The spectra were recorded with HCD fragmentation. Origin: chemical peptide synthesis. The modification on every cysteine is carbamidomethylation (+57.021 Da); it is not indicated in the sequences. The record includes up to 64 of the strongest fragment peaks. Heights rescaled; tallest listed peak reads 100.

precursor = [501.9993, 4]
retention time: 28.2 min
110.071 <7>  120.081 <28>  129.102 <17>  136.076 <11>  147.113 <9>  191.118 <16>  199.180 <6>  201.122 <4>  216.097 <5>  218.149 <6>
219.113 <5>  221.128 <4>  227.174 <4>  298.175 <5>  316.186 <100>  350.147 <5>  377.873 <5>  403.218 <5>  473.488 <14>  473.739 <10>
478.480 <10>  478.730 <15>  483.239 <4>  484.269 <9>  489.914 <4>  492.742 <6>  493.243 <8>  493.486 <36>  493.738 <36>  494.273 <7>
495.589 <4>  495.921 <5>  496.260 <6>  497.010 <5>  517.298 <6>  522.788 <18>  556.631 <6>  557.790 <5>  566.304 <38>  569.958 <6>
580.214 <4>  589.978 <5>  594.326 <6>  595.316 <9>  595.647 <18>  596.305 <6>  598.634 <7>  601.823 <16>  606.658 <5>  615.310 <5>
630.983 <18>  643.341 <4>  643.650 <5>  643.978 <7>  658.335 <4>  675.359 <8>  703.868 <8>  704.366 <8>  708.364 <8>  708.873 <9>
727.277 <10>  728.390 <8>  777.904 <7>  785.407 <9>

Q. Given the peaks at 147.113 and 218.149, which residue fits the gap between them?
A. The separation is 71.036, consistent with alanine (A) at residue mass 71.037.

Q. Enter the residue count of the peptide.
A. Residues: 19.

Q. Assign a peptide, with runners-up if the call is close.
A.
1. NPSHYGFASGLNKDGIEAK (0.99)

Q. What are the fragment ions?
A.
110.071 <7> [H immonium]  120.081 <28> [F immonium]  129.102 <17> [y1-H2O]  136.076 <11> [Y immonium]  147.113 <9> [y1]  191.118 <16> [?]  199.180 <6> [?]  201.122 <4> [y2-NH3]  216.097 <5> [ASG internal]  218.149 <6> [y2]
219.113 <5> [?]  221.128 <4> [?]  227.174 <4> [?]  298.175 <5> [?]  316.186 <100> [?]  350.147 <5> [?]  377.873 <5> [y11^3+]  403.218 <5> [?]  473.488 <14> [y18^4+]  473.739 <10> [y18^4+ isotope]
478.480 <10> [?]  478.730 <15> [?]  483.239 <4> [?]  484.269 <9> [?]  489.914 <4> [?]  492.742 <6> [?]  493.243 <8> [?]  493.486 <36> [?]  493.738 <36> [?]  494.273 <7> [y9^2+]
495.589 <4> [?]  495.921 <5> [?]  496.260 <6> [?]  497.010 <5> [?]  517.298 <6> [y5]  522.788 <18> [y10^2+]  556.631 <6> [?]  557.790 <5> [y11-NH3^2+]  566.304 <38> [y11^2+]  569.958 <6> [?]
580.214 <4> [?]  589.978 <5> [?]  594.326 <6> [?]  595.316 <9> [?]  595.647 <18> [?]  596.305 <6> [?]  598.634 <7> [y17^3+]  601.823 <16> [y12^2+]  606.658 <5> [?]  615.310 <5> [?]
630.983 <18> [y18^3+]  643.341 <4> [?]  643.650 <5> [?]  643.978 <7> [?]  658.335 <4> [?]  675.359 <8> [y13^2+]  703.868 <8> [y14^2+]  704.366 <8> [y14^2+ isotope]  708.364 <8> [?]  708.873 <9> [?]
727.277 <10> [?]  728.390 <8> [?]  777.904 <7> [?]  785.407 <9> [y15^2+]